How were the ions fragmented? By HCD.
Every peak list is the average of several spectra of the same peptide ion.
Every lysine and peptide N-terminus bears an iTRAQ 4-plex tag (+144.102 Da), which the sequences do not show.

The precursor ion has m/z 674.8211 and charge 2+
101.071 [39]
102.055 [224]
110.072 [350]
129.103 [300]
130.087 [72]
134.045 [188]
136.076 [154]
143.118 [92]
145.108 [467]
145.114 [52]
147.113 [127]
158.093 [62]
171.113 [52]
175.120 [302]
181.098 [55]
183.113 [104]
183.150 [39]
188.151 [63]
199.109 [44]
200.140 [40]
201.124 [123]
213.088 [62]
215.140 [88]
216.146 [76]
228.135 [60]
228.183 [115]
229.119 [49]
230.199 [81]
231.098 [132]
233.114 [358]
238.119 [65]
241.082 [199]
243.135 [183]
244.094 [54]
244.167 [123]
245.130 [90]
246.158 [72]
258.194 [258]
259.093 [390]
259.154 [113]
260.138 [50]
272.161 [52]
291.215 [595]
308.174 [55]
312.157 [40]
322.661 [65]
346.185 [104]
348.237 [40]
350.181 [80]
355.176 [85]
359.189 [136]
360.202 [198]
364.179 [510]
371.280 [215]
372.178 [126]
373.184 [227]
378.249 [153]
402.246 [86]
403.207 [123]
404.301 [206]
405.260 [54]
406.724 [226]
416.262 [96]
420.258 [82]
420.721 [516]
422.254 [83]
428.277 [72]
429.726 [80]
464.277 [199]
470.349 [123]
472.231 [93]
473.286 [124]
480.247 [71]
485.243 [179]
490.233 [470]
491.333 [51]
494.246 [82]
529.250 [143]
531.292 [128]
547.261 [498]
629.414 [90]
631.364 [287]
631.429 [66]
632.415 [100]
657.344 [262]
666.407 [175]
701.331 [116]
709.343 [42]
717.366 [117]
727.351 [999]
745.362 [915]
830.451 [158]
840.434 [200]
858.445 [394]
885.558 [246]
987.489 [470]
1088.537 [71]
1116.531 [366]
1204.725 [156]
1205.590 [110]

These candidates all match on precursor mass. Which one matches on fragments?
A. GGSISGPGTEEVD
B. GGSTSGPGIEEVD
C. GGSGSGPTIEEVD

Answer: C
Compare the matched b and y ions: 7 for A, 8 for B and 10 for C.

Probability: 99%
Peak assignments: [(727.35, "b8-H2O"), (745.36, "b8"), (547.26, "b6"), (987.49, "b10"), (145.11, "tag ion"), (858.45, "b9"), (1116.53, "b11"), (233.11, "y2"), (102.06, "imm(E)"), (840.43, "b9-H2O"), (134.05, "y1"), (830.45, "a9"), (529.25, "b6-H2O"), (372.18, "int. IEE"), (403.21, "b4"), (717.37, "a8"), (259.15, "b2"), (346.19, "b3"), (472.23, "b5-H2O"), (1088.54, "a11")]